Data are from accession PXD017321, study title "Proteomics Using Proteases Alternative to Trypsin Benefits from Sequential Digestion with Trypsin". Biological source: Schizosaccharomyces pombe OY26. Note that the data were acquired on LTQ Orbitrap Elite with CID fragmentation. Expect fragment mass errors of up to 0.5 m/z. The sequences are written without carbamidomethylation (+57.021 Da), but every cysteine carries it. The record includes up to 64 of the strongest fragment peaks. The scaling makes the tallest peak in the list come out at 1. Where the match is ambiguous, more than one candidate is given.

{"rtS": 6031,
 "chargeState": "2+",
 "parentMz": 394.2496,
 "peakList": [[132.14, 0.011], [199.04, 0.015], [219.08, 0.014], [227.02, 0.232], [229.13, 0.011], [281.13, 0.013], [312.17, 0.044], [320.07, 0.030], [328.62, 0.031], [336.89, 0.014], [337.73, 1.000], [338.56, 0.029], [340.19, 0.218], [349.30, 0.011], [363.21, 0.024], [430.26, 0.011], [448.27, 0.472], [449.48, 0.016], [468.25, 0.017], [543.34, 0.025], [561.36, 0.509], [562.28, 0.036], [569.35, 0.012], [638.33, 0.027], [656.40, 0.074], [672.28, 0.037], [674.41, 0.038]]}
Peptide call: (ac)-ALLKTSL, 0.95
PTMs: acetylation on the N-terminus; Monoisotopic mass: 786.4851 Da; Intensity explained: 90%; Bonds covered: 5 of 6; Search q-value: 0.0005; Protein match: Phosphoribosylaminoimidazole-succinocarboxamide synthase (ade7, Q9UUB4); Location: 2-8; Protein's organism: Schizosaccharomyces pombe; Precursor neutral mass: 786.485 Da; Residues the ladder does not order: S6-L7
What each peak is: 219.08 [y2]; 320.07 [y3]; 448.27 [y4]; 561.36 [y5]; 674.41 [y6]; 337.73 [y6++]; 227.02 [b2]; 340.19 [b3]; 468.25 [b4]; 569.35 [b5]; 430.26 [y4-H2O]; 543.34 [y5-H2O]; 638.33 [b6-H2O]; 312.17 [a3]; 562.28 [y5 isotope]